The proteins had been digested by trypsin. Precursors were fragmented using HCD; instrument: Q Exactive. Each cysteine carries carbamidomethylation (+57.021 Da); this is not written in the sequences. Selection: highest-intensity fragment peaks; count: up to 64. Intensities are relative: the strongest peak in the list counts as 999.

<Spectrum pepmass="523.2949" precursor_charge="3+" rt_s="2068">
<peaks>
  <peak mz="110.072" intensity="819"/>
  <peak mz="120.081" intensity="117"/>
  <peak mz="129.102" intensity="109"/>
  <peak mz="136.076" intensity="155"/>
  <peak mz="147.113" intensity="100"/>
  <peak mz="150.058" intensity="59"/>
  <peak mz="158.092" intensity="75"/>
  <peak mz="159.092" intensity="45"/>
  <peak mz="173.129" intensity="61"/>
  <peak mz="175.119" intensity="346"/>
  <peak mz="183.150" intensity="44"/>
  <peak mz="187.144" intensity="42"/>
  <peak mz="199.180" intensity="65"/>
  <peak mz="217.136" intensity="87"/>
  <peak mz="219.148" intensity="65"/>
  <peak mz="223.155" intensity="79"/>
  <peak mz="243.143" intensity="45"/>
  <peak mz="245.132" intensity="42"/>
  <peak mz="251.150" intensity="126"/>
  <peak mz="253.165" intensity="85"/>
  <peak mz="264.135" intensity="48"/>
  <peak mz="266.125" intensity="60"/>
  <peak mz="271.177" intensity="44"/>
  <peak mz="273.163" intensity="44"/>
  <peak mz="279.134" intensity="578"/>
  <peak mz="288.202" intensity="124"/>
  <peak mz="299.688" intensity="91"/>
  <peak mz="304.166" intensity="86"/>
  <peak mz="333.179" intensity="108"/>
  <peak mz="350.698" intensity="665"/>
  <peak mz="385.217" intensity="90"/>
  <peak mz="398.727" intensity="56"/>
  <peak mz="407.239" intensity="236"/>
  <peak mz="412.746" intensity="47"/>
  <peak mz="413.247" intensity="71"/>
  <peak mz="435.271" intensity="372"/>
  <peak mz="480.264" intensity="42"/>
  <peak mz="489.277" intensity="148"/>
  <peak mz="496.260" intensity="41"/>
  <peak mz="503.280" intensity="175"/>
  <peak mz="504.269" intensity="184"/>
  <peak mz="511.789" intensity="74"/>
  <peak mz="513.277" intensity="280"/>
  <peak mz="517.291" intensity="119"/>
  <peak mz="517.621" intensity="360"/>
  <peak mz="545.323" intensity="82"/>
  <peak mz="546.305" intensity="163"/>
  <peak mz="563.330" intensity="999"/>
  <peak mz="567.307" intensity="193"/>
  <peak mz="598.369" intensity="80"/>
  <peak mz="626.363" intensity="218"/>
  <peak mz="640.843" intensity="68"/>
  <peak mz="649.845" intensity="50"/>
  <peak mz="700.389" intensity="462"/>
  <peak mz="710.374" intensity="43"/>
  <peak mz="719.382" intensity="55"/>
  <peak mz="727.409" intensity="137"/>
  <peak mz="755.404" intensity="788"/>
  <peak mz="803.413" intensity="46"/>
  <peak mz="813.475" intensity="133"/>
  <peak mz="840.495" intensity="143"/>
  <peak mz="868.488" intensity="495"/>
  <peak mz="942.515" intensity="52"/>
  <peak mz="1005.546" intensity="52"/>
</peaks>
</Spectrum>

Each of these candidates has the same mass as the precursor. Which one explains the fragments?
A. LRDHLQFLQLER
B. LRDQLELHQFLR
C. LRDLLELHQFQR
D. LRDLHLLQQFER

Option B, LRDQLELHQFLR. Matching the b and y ions to the spectrum gives 4 for A, 19 for B, 3 for C and 4 for D.

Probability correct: 99%
Peak labels: 110.072: imm H; 120.081: imm F; 158.092: y1-17; 175.119: y1; 223.155: int(LH-28); 251.150: int(LH); 253.165: b2-17; 266.125: int(HQ); 271.177: y2-17; 288.202: y2; 350.698: y5^2; 385.217: b3; 398.727: y6-17^2; 407.239: y6^2; 435.271: y3; 503.280: b8^2; 513.277: b4; 517.291: parent-18^3; 517.621: parent-17^3; 545.323: y4-18; 546.305: y4-17; 563.330: y4; 567.307: b9^2; 598.369: a5; 626.363: b5; 640.843: b10^2; 649.845: y10^2; 700.389: y5; 719.382: y11-17^2; 727.409: a6; 755.404: b6; 813.475: y6; 840.495: a7; 868.488: b7; 942.515: y7; 1005.546: b8